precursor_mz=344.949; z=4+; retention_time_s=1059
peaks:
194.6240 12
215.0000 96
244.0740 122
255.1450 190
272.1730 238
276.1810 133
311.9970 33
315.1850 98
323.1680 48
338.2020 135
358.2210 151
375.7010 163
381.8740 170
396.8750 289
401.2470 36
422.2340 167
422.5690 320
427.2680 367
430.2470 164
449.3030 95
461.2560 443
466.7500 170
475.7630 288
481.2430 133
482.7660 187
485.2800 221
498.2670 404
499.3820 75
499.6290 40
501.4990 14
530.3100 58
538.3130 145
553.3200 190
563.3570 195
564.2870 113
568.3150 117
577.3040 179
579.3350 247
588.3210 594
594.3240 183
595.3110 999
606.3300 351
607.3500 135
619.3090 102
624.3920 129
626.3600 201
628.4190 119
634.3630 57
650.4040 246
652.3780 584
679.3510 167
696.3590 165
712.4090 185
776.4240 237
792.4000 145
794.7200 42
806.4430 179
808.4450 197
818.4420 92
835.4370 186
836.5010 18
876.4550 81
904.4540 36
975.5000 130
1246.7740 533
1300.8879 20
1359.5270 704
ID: LASRPTRPPEPR (0.90)
Monoisotopic mass: 1375.7684 Da | Intensity explained: 27% | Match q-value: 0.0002 | Protein: La-related protein 1 (LARP1, Q6PKG0) | Neutral mass: 1375.767 Da
Peak labels:
  255.1450 y2-NH3
  272.1730 y2
  466.7500 y8-NH3(2+)
  481.2430 y4-NH3
  498.2670 y4
  553.3200 b10(2+)
  577.3040 y5-H2O
  588.3210 y10-NH3(2+)
  595.3110 y5
  626.3600 b6
  835.4370 y7-NH3

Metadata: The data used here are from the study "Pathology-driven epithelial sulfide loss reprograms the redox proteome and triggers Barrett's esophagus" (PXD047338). Organism(s): Homo sapiens. Conditions of this sample: material: esophageal biopsy. Peptides were generated by digestion with trypsin. The measurements were made on timsTOF Pro 2.